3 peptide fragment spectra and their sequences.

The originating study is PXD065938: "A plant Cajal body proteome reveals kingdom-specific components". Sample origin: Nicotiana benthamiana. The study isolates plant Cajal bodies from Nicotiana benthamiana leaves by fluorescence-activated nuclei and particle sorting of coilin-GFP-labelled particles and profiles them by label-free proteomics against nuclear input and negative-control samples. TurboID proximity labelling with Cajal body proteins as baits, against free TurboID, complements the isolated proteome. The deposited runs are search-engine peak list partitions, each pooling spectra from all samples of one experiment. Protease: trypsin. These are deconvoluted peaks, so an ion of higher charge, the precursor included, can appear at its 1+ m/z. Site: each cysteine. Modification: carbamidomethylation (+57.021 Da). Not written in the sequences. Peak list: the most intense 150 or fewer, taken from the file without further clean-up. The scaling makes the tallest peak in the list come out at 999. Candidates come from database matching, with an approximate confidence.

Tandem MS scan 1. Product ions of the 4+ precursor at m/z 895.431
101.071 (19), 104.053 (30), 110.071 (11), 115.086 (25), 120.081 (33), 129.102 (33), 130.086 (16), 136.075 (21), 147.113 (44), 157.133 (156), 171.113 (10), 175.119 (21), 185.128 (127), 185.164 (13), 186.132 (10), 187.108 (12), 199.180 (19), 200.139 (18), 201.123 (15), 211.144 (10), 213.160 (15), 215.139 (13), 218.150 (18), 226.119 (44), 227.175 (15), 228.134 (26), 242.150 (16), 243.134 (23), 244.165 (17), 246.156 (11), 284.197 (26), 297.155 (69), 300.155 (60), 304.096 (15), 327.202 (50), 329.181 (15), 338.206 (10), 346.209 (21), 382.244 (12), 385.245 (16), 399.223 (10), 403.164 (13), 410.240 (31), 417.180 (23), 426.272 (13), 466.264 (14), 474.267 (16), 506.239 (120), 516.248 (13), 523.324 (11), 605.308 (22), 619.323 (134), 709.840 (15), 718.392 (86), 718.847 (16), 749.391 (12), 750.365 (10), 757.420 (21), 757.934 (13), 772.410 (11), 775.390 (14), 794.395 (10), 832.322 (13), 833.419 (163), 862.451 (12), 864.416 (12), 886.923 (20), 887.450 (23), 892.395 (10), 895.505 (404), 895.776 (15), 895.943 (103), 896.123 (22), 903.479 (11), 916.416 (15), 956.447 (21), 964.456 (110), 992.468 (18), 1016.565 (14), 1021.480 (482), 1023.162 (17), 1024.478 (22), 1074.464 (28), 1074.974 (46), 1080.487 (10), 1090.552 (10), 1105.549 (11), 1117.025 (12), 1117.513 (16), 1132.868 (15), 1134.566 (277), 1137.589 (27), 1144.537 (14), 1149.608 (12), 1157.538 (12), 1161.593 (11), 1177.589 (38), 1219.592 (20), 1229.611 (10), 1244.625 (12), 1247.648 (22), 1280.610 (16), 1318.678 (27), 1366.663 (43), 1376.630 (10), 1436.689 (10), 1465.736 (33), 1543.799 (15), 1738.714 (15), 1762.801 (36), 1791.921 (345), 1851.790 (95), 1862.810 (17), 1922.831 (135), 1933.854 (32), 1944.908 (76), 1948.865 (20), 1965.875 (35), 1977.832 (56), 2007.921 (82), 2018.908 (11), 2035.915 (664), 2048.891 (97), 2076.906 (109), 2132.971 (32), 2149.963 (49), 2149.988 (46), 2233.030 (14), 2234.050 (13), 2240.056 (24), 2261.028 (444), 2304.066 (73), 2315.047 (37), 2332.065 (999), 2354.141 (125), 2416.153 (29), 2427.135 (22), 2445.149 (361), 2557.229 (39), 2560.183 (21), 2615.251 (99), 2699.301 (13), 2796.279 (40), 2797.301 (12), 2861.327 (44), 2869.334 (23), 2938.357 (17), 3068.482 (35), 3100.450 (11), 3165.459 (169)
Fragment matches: 147.113: y1, 218.150: y2, 346.209: y3, 506.239: y4, 619.323: y5, 718.392: y6, 833.419: y7, 964.456: y8, 1021.480: y9, 1134.566: y10, 1247.648: y11, 1318.678: y12, 1543.799: y14, 185.128: b2, 284.197: b3, 399.223: b4, 956.447: b9, 1762.801: b16, 1922.831: b17, 2035.915: b18, 2132.971: b19, 2261.028: b20, 2332.065: b21, 2445.149: b22, 2615.251: b24, 2861.327: b26, 129.102: y1-H2O, 130.086: y1-NH3, 200.139: y2-H2O, 201.123: y2-NH3, 329.181: y3-NH3, 2315.047: b21-NH3, 1157.538: b21-H2O(2+), 2427.135: b22-H2O, 157.133: a2, 2007.921: a18, 2233.030: a20, 2304.066: a21, 171.113: LG internal, 185.164: IV-CO internal, 199.180: IL-CO internal, 211.144: IP internal, 213.160: IV internal, 226.119: PQ internal, 227.175: IL internal, 228.134: VQ internal, 297.155: PQA internal, 304.096: GMD internal, 403.164: ECI internal, 410.240: IPQA internal, 417.180: LGMD internal, 426.272: QAIL internal, 523.324: PQAIL internal, 101.071: immonium Q, 104.053: immonium M, 110.071: immonium H, 120.081: immonium F, 186.132: b2 isotope, 2234.050: a20 isotope
Peptide call: AIVDSGFEHPSEVQHECIPQAILGMDVICQAK
Probability correct: 0.99
Other candidates: none close
Calculated monoisotopic mass: 3577.7004 Da | Share of listed intensity explained: 63% | Backbone bonds with an ion: 20 of 31

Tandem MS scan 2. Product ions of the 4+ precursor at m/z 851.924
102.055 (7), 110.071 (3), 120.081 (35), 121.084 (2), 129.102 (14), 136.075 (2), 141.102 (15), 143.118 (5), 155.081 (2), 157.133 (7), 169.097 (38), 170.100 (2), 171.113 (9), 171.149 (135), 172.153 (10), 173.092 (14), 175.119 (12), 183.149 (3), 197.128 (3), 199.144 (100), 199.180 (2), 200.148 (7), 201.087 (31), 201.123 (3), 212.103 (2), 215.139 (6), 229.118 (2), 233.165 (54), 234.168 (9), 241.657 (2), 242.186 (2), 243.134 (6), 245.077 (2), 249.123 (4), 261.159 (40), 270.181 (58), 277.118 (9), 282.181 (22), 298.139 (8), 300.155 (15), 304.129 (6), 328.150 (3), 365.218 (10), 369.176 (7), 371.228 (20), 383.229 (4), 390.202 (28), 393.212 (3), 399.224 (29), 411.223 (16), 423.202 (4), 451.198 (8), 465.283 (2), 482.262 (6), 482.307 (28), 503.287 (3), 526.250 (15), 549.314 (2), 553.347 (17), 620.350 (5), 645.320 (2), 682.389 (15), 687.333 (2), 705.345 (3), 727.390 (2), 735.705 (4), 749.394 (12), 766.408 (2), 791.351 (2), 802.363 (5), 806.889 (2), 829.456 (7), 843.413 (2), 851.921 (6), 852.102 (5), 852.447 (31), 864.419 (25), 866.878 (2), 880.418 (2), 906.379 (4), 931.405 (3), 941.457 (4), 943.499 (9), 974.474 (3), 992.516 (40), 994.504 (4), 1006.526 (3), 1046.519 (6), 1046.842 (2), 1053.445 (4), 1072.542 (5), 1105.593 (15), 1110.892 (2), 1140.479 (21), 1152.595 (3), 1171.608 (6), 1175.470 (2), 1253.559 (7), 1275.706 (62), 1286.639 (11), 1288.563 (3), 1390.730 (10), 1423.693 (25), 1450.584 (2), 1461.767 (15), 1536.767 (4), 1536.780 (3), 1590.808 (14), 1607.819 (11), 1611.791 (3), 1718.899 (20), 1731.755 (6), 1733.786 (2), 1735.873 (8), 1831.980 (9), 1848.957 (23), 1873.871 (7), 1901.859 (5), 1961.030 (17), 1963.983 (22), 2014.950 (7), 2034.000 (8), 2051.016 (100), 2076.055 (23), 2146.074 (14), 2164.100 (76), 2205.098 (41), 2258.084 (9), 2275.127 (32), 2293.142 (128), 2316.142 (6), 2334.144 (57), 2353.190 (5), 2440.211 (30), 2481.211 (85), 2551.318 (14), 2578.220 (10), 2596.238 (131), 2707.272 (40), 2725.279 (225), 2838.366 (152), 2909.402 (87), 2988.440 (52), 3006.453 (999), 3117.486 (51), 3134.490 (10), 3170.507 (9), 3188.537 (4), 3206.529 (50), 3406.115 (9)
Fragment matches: 175.119: y1, 549.314: y4, 620.350: y5, 749.394: y6, 864.419: y7, 992.516: y8, 1105.593: y9, 1275.706: y11, 1390.730: y12, 1461.767: y13, 1590.808: y14, 1718.899: y15, 1831.980: y16, 1961.030: y17, 2076.055: y18, 2205.098: y19, 735.705: y19(3+), 2334.144: y20, 2481.211: y21, 2596.238: y22, 2725.279: y23, 2838.366: y24, 2909.402: y25, 3006.453: y26, 3206.529: y28, 199.144: b2, 270.181: b3, 399.224: b4, 2014.950: b18, 2316.142: y20-H2O, 2578.220: y22-H2O, 2707.272: y23-H2O, 2988.440: y26-H2O, 3117.486: y27-H2O, 3188.537: y28-H2O, 171.149: a2, 242.186: a3, 371.228: a4, 851.921: prec(4+), 141.102: PA-CO internal, 143.118: VA-CO internal, 169.097: PA internal, 171.113: VA internal, 173.092: AE-CO internal, 201.087: AE internal, 215.139: IE-CO internal, 243.134: IE internal, 245.077: ED internal, 249.123: FE-CO internal, 277.118: FE internal, 282.181: PAI internal, 298.139: AEP internal, 300.155: VAE internal, 369.176: AEPA internal, 411.223: EPAI internal, 526.250: PAIED internal, 102.055: immonium E, 120.081: immonium F, 121.084: immonium F isotope, 170.100: PA internal isotope, 172.153: a2 isotope, 200.148: b2 isotope
Peptide call: VVAEPAIEDFEEDELKEADGLIKDEAQFVR
Probability correct: 0.99
Other candidates: none close
Calculated monoisotopic mass: 3403.6671 Da | Share of listed intensity explained: 74% | Backbone bonds with an ion: 25 of 29 | Protein: Cell division cycle 5-like protein (LOC107784858, A0AC58TYD5)

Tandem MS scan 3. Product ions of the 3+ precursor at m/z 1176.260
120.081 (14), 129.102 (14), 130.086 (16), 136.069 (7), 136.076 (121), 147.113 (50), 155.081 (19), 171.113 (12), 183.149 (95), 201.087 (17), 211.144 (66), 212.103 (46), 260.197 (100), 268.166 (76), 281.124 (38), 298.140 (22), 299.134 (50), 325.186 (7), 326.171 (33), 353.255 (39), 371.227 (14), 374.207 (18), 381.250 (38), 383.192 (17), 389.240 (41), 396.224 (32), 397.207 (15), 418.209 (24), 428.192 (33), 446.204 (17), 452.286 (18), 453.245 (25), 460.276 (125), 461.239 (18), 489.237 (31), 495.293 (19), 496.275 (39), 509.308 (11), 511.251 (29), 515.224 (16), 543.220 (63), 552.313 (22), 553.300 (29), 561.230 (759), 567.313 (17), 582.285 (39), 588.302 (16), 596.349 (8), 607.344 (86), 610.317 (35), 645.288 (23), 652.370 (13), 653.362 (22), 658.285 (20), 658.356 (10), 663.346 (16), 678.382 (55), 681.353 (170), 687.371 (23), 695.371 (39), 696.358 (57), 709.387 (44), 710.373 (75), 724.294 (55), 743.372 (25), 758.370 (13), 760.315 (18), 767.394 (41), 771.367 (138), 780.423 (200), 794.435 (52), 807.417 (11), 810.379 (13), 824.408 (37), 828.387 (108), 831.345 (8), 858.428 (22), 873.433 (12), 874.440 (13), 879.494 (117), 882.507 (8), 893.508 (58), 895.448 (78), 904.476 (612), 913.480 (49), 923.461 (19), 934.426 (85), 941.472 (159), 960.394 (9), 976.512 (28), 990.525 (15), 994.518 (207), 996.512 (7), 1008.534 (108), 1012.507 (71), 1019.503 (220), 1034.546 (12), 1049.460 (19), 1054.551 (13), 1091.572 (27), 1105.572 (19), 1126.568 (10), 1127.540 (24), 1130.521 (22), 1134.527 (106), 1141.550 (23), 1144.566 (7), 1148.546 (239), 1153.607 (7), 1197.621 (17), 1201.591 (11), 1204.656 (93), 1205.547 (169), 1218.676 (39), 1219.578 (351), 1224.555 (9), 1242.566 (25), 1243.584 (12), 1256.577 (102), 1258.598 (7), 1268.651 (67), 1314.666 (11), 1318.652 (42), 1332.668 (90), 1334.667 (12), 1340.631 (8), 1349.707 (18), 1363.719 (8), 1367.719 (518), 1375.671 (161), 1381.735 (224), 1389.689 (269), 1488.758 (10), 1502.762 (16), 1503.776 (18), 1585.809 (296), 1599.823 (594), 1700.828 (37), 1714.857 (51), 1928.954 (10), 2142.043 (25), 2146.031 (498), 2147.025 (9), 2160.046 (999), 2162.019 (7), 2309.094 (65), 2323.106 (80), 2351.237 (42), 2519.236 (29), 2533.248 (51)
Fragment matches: 147.113: y1, 260.197: y2, 389.240: y3, 460.276: y4, 607.344: y5, 678.382: y6, 807.417: y7, 904.476: y8, 1019.503: y9, 1148.546: y10, 1219.578: y11, 1332.668: y12, 1389.689: y13, 1502.762: y14, 1599.823: y15, 1714.857: y16, 2160.046: y21, 2323.106: y22, 2533.248: y24, 171.113: b2, 495.293: b6, 552.313: b7, 681.353: b8, 780.423: b9, 879.494: b10, 994.518: b11, 1091.572: b12, 1204.656: b13, 1367.719: b14, 129.102: y1-H2O, 130.086: y1-NH3, 371.227: y3-H2O, 1314.666: y12-H2O, 743.372: y14-NH3(2+), 2142.043: y21-H2O, 663.346: b8-H2O, 976.512: b11-H2O, 1349.707: b14-H2O, 1503.776: b16-H2O, 653.362: a8, 155.081: GP internal, 183.149: PL-CO internal, 201.087: AE internal, 211.144: PL internal, 212.103: GGP internal, 268.166: GPL internal, 298.140: PEA internal, 299.134: PGGS internal, 325.186: GGPL internal, 326.171: DPL internal, 374.207: PLY internal, 381.250: PLGL internal, 383.192: DPLG internal, 397.207: PLGE internal, 446.204: PGGSF internal, 452.286: PLGLA internal, 461.239: FAEL internal, 489.237: DPLY internal, 496.275: PLGEV internal, 561.230: PGGSFD internal, 645.288: PEAFAE internal, 120.081: immonium F, 136.076: immonium Y
Peptide call: VAGGPLGEVVDPLYPGGSFDPLGLAEDPEAFAELK
Probability correct: 0.90
Other candidates: none close
Calculated monoisotopic mass: 3525.7555 Da | Share of listed intensity explained: 64% | Backbone bonds with an ion: 26 of 34